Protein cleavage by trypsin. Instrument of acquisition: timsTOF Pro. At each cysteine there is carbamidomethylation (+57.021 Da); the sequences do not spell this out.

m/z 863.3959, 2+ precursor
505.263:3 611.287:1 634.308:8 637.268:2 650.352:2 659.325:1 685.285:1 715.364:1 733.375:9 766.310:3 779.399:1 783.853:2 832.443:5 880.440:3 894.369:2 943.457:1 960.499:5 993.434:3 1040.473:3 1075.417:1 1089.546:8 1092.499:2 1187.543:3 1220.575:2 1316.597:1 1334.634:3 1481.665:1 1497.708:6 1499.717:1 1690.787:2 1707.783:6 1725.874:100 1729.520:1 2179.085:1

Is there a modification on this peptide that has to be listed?
The answer is no.

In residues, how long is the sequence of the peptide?
14 residues long.

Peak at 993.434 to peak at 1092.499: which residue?
Subtraction gives 99.065, which matches the residue mass of valine (V) (99.068).

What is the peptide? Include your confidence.
IDYNMEQVVEQTEK
Estimated confidence: highly likely

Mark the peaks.
| m/z | ion |
|---|---|
| 505.263 | y(4) |
| 634.308 | y(5) |
| 733.375 | y(6) |
| 832.443 | y(7) |
| 960.499 | y(8) |
| 1089.546 | y(9) |
| 1220.575 | y(10) |
| 1334.634 | y(11) |
| 1497.708 | y(12) |
| 637.268 | b(5) |
| 766.310 | b(6) |
| 894.369 | b(7) |
| 993.434 | b(8) |
| 1092.499 | b(9) |
| 715.364 | y(6)-H2O |

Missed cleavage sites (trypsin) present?
No.

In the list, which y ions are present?
y4, y5, y6, y7, y8, y9, y10, y11 and y12.

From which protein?
Myelin regulatory factor (AM588_10004696, A0A0W8D3X0), residues 166 to 179; it is shared, with other genes numbering 2.

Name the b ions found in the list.
b5, b6, b7, b8 and b9.